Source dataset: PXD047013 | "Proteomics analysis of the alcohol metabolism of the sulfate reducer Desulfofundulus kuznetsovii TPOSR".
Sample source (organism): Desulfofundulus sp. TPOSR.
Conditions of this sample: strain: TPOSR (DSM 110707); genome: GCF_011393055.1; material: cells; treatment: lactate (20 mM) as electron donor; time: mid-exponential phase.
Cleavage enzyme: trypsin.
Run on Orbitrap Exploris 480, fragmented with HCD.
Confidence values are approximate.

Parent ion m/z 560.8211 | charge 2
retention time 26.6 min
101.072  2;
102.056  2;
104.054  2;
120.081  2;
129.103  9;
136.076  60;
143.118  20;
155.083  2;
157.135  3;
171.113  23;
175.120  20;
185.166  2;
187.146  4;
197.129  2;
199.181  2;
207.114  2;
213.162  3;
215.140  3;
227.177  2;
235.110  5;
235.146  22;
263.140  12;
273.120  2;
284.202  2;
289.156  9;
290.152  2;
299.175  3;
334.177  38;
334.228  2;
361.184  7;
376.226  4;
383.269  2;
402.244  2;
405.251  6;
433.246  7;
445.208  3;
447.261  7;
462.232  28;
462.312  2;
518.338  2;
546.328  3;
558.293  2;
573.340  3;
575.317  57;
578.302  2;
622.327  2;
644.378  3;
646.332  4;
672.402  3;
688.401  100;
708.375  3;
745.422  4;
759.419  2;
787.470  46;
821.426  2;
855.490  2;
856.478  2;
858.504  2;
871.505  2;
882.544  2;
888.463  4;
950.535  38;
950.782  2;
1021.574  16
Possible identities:
* VAYVLITADR (confidence 65%)
* VAYVIITADR (confidence 25%)
Leucine and isoleucine cannot be told apart here.
Fragment matches for the leading candidate:
136.076,imm. Y
143.118,a2
171.113,b2
175.120,y1
185.166,internal-VL-CO
187.146,internal-IT-CO
197.129,internal-IT-H2O
199.181,internal-LI-CO
207.114,internal-AY-CO
213.162,internal-VL
215.140,internal-IT
227.177,internal-LI
235.110,internal-AY
235.146,internal-YV-CO
263.140,internal-YV
273.120,y2-NH3
334.177,b3
361.184,y3
376.226,internal-YVL
405.251,a4
433.246,b4
445.208,y4-NH3
447.261,internal-AYVL
462.232,y4
518.338,a5
546.328,b5
558.293,y5-NH3
575.317,y5
688.401,y6
787.470,y7
950.535,y8
1021.574,y9